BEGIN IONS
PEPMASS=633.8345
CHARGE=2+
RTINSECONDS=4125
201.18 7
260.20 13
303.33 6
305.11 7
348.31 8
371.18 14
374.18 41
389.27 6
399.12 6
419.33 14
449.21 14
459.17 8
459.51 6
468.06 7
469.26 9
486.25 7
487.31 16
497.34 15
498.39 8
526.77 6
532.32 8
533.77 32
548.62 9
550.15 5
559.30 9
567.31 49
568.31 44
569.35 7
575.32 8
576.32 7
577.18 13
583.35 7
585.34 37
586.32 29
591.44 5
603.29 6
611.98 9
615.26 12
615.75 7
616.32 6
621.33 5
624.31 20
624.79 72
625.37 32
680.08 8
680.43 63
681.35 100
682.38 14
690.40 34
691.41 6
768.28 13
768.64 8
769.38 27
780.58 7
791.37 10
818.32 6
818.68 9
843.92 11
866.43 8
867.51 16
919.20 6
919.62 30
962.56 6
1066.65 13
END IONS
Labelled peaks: y3+ +SAK (305.11), y4+ +N (419.33), y5+ +L (532.32), y6+ +A (603.29), y7+ +S (690.40), y8+ +Q (818.68), y9+ +T (919.62), y10+ +F (1066.65), y10++ (533.77), b3+ +SLF (348.31), b4+ +T (449.21), b5+ +Q (577.18), b9+ (962.56), b5-H2O+ (559.30), prec-H2O++ (624.79), y7+ isotope (691.41)
Proposed sequence: SLFTQSALNSAK
Chance of being right: 99%
Could also be: n/a
PTMs: none | From protein: Uncharacterized protein (AB1Y20_017064, A0AB34IC92) | Position in protein: 919-930 | Taxon: Prymnesium parvum | Observed mass: 1265.654 Da | Order taken from the database: S1-L2, S10-K12

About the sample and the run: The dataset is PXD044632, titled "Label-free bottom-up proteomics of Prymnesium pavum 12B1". Sample source (organism): Prymnesium parvum. Sample details: strain: 12B1; material: lyophilized cell pellet; extract: tryptic peptides (urea/SDS lysate). Protease used: trypsin. Instrument = Orbitrap Fusion; fragmentation = CID. Low-resolution MS/MS; allow 0.5 m/z on fragment masses.